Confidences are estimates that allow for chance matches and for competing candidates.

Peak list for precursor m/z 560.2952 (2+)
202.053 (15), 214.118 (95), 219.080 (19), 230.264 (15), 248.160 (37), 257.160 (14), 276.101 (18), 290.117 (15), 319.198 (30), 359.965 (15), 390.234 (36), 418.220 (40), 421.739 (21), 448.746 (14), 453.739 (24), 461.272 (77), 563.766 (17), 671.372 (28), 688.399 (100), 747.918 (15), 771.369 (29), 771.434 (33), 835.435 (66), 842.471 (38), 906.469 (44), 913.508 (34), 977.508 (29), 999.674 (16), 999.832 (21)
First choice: AAAAM[Oxidation]QVAAATK, probability 99%
Error: +0.4 ppm | Bonds covered: 8 of 11 | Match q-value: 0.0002 | Species: Chlorobaculum tepidum | Order taken from the database: Q6-V7, T11-K12
Assigned peaks: y7 688.399; b3 214.118; y5 461.272; y8 835.435; y9 906.469; y8++ 418.220; y9-CH4SO 842.471; y2 248.160; y4 390.234; y10-CH4SO 913.508; y8-CH4SO 771.434; y3 319.198; y10 977.508; y7-NH3 671.372; y9++ 453.739; y9-CH4SO++ 421.739; int AM[Oxidation] 219.080; int M[Oxidation]Q 276.101; int AAM[Oxidation] 290.117

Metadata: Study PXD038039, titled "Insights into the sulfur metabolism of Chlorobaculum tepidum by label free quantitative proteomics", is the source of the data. The sample was obtained from Chlorobaculum tepidum TLS. Sample conditions: material: whole cell lysate; time: 20 hours post incubation. Enzymatic digestion was performed using trypsin. The fragmentation method was HCD.